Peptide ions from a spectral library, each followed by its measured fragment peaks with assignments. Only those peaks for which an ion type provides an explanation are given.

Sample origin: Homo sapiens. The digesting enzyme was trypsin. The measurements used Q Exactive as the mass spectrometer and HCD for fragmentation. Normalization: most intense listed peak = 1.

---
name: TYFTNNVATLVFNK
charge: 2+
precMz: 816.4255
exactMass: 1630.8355
Mz: [120.0808, 129.1022, 130.0862, 136.0756, 143.1177, 147.1127, 171.1127, 216.0979, 219.1491, 221.1285, 229.0930, 231.1127, 237.1231, 244.1292, 247.1440, 249.1233, 261.1557, 262.1185, 265.1181, 268.1656, 283.1437, 286.1759, 311.1384, 314.2070, 328.1613, 330.1414, 345.1562, 363.1655, 385.2439, 391.1966, 394.1754, 408.2237, 412.1857, 429.2091, 477.2094, 495.2226, 507.2923, 513.2350, 620.3768, 721.4236, 724.2932, 792.4601, 823.3607, 891.5292, 1005.5714, 1102.5907, 1119.6149, 1203.6375, 1220.6632, 1367.7358]
i: [0.579, 0.151, 0.036, 0.161, 0.027, 0.088, 0.021, 0.044, 0.298, 0.070, 0.035, 0.025, 1.000, 0.058, 0.190, 0.080, 0.208, 0.036, 0.464, 0.048, 0.057, 0.027, 0.040, 0.024, 0.040, 0.033, 0.024, 0.023, 0.054, 0.033, 0.045, 0.373, 0.093, 0.040, 0.042, 0.027, 0.207, 0.024, 0.097, 0.161, 0.040, 0.391, 0.026, 0.116, 0.102, 0.027, 0.130, 0.030, 0.163, 0.109]
ion: ["immonium F", "y1-H2O", "y1-NH3", "immonium Y", "int. VA-CO", "y1", "int. VA", "int. TN", "int. VF-CO", "int. FT-CO", "int. NN", "int. FT-H2O", "a2", "y2-NH3", "int. VF", "int. FT", "y2", "int. FN", "b2", "int. ATL-H2O", "int. YF-CO", "int. ATL", "int. YF", "int. TLV", "int. NNV", "int. TNN", "int. FTN-H2O", "int. FTN", "int. VATL", "y3-NH3", "b3-H2O", "y3", "b3", "int. TNNV", "int. FTNN", "b4-H2O", "y4", "b4", "y5", "y6", "b6-NH3", "y7", "b7-NH3", "y8", "y9", "y10-NH3", "y10", "y11-NH3", "y11", "y12"]
Reliability: secure, 99%

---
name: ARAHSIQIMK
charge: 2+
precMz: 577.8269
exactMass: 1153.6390
Mz: [101.0712, 104.0530, 110.0715, 129.1021, 130.0862, 147.1126, 173.1284, 201.1231, 211.1187, 228.1452, 242.1494, 260.1429, 262.1403, 278.1530, 309.6761, 318.6819, 373.7059, 382.7110, 391.2368, 436.2415, 439.2527, 464.2571, 502.2684, 504.7720, 519.2954, 523.2729, 568.8210, 569.3137, 608.3616, 636.3560, 719.4074, 736.4210, 747.3860, 764.4141, 849.5029, 860.4724, 877.4978, 927.5023, 980.5438, 1008.5402]
i: [0.081, 0.085, 0.037, 0.273, 0.149, 0.290, 0.104, 0.031, 0.039, 0.020, 0.027, 0.050, 0.037, 0.309, 0.012, 0.050, 0.055, 1.000, 0.076, 0.048, 0.251, 0.011, 0.029, 0.023, 0.034, 0.053, 0.031, 0.051, 0.073, 0.202, 0.032, 0.062, 0.033, 0.454, 0.351, 0.024, 0.283, 0.034, 0.109, 0.152]
ion: ["immonium Q", "immonium M", "immonium H", "y1-H2O", "y1-NH3", "y1", "int. SI-CO", "int. SI", "b2-NH3", "b2", "int. IQ", "y2-H2O", "b5 2+", "y2", "b6-H2O 2+", "b6 2+", "b7-H2O 2+", "b7 2+", "y3", "b4", "b8 2+", "y8 2+", "y4-NH3", "b9 2+", "y4", "b5", "parent-H2O 2+", "parent-NH3 2+", "a6", "b6", "y6", "a7", "b7-NH3", "b7", "a8", "b8-NH3", "b8", "y8", "a9", "b9"]
Reliability: secure, 99%

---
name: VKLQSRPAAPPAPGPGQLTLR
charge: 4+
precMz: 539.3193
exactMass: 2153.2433
Mz: [101.0711, 127.0865, 141.1018, 155.0812, 169.0968, 175.1188, 195.1125, 228.1703, 266.1497, 283.1397, 288.2027, 306.6937, 309.1545, 341.2545, 384.2235, 389.2500, 392.7370, 420.2236, 421.2467, 437.2138, 440.7719, 469.7738, 476.2894, 502.3339, 524.8157, 573.3417, 600.3511, 608.8605, 613.3649, 630.3923, 670.3898, 685.8975, 686.3972, 687.4126, 712.4418, 784.4653, 824.4593, 841.4873, 880.5406, 923.5816, 938.5389, 951.5708, 1048.6210, 1216.7095]
i: [0.082, 0.149, 0.055, 0.357, 0.079, 0.233, 0.071, 0.156, 0.239, 0.132, 0.077, 0.050, 0.073, 0.058, 0.114, 0.280, 0.782, 0.082, 0.064, 0.069, 0.026, 0.848, 0.989, 0.359, 0.513, 0.278, 0.028, 1.000, 0.061, 0.276, 0.102, 0.189, 0.199, 0.688, 0.027, 0.746, 0.094, 0.855, 0.032, 0.123, 0.433, 0.381, 0.026, 0.103]
ion: ["immonium Q", "int. PG-CO", "int. PA-CO", "int. PG", "int. PA", "y1", "int. PP", "b2", "int. APP", "int. PGQ", "y2", "y5-H2O 2+", "int. PGPG", "b3", "y7-NH3 2+", "y3", "y7 2+", "int. PPAPG", "y8 2+", "int. PGPGQ", "b8 2+", "y9 2+", "b9 2+", "y4", "b10 2+", "b11 2+", "b12-NH3 2+", "b12 2+", "y5-NH3", "y5", "y6-NH3", "b14 2+", "b14 2+ iso1", "y6", "b6", "y7", "y8-NH3", "y8", "b8", "a9", "y9", "b9", "b10", "b12"]
Reliability: secure, 99%